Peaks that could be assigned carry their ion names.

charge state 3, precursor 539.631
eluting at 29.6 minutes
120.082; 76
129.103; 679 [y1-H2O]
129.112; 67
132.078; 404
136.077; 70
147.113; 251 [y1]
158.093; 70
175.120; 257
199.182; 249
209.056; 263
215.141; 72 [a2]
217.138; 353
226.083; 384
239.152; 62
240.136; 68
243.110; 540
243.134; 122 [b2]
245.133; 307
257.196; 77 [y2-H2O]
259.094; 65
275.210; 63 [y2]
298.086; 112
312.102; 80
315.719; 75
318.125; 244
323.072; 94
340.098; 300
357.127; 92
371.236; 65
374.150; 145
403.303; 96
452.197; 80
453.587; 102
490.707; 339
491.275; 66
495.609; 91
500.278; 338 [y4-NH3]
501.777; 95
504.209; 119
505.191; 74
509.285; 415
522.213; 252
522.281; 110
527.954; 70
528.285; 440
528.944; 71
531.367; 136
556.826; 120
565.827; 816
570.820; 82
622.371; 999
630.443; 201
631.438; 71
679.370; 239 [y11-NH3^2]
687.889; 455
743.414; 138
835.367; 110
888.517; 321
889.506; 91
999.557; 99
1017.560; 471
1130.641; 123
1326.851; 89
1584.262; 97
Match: ELMILKEQN(+0.98)NQKK (40%); alternatively ELMILKEQ(+0.98)NNQKK (20%); alternatively ELMILKEQNN(+0.98)QKK (15%); alternatively ELMILKEQNNQ(+0.98)KK (10%)
The site of the modification is ambiguous.
From protein: Liprin-alpha-1 (PPFIA1, Q13136); Protein positions: 202-214

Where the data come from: In terms of species, the sample is from Homo sapiens. Digestion enzyme: trypsin. Fragmentation technique: HCD.